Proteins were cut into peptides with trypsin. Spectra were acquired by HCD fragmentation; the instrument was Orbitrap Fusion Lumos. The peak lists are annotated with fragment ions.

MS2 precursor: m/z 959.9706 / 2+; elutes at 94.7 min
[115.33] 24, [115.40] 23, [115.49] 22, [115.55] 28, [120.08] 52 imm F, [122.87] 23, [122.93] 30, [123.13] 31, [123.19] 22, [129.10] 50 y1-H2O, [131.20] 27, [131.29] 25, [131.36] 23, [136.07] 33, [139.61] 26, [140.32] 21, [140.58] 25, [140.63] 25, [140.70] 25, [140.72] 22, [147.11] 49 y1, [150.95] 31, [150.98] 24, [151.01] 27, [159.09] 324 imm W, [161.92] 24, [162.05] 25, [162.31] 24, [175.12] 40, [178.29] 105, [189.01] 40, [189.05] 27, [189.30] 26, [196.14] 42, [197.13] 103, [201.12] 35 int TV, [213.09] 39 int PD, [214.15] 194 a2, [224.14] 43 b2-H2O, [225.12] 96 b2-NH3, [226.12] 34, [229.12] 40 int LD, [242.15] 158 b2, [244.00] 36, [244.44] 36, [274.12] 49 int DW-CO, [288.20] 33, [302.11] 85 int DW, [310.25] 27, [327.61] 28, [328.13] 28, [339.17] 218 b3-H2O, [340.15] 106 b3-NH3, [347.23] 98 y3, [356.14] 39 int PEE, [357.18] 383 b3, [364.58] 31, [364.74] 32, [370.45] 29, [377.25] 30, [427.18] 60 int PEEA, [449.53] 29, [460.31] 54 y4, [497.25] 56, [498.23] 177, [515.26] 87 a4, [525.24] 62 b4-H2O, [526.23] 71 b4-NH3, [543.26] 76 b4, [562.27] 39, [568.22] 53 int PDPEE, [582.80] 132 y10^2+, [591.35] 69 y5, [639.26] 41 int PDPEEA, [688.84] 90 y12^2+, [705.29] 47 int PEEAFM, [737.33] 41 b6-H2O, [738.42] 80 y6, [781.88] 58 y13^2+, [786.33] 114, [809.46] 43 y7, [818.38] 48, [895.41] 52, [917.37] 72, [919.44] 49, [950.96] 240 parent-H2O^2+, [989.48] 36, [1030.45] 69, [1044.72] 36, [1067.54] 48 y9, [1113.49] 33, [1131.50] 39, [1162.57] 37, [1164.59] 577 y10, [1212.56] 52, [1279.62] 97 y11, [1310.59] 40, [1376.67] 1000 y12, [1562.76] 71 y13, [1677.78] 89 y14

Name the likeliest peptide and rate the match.
1) QLDWPDPEEAFMITVK: 99%

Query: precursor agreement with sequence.
By calculation the m/z is 959.9664, which means an error of +4.4 ppm.

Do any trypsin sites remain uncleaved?
Zero missed sites.

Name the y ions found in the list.
y1, y3, y4, y5, y6, y7, y9, y10, y11, y12, y13 and y14.